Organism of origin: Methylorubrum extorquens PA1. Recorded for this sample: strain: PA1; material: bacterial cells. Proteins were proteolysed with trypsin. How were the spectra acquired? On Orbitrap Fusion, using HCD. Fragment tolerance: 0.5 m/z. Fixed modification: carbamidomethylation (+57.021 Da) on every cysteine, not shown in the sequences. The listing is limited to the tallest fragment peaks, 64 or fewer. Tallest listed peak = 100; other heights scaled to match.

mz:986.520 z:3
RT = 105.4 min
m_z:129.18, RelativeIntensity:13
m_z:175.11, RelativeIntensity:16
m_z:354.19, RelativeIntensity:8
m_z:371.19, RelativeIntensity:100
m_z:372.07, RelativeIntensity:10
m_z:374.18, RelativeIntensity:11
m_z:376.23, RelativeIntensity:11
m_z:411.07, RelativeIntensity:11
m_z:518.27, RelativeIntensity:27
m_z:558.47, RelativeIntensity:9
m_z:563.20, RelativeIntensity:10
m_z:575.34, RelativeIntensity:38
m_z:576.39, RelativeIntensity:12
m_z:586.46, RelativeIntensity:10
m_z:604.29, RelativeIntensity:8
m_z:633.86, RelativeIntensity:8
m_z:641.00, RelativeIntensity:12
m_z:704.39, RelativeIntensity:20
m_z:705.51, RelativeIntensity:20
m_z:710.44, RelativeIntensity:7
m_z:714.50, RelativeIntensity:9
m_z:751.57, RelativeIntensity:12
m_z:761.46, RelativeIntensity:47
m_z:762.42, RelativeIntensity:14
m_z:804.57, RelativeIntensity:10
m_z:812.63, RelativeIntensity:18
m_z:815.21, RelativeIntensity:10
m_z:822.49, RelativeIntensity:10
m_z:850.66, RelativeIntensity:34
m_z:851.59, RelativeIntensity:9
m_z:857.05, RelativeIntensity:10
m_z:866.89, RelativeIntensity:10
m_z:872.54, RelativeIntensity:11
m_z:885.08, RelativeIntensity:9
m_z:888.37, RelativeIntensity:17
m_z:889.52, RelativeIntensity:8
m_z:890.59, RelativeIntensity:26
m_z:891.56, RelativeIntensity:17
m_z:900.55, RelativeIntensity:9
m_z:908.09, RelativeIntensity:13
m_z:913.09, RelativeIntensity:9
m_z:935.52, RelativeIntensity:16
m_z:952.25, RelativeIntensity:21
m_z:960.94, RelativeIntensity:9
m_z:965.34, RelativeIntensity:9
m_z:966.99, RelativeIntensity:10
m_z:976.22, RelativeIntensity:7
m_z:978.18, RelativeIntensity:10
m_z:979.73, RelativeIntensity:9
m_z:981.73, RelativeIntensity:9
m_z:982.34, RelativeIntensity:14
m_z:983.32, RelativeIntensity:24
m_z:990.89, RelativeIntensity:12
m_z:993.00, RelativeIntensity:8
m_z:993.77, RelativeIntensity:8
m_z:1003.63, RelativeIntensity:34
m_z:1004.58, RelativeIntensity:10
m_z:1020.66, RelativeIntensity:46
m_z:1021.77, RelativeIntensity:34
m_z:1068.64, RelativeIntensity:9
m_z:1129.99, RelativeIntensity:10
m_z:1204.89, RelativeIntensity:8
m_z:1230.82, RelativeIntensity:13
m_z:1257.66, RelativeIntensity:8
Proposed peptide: LVGSHSAVVGLPLYETMSLLEGEGFPVR, 99%
PTMs: none
Elemental formula: C134H213N33O40S
Theoretical neutral mass: 2956.5368 Da
Identified fragments:
- 175.11: y1
- 354.19: y3-NH3
- 371.19: y3
- 372.07: y3 isotope
- 376.23: b8 2+
- 518.27: y4
- 575.34: y5
- 576.39: y5 isotope
- 704.39: y6
- 751.57: b8
- 761.46: y7
- 762.42: y7 isotope
- 812.63: b16 2+
- 850.66: b9
- 851.59: b9 isotope
- 872.54: y8-H2O
- 890.59: y8
- 891.56: y8 isotope
- 978.18: b19 2+
- 1003.63: y9
- 1004.58: y9 isotope
- 1020.66: b11
- 1021.77: b11 isotope
- 1230.82: b13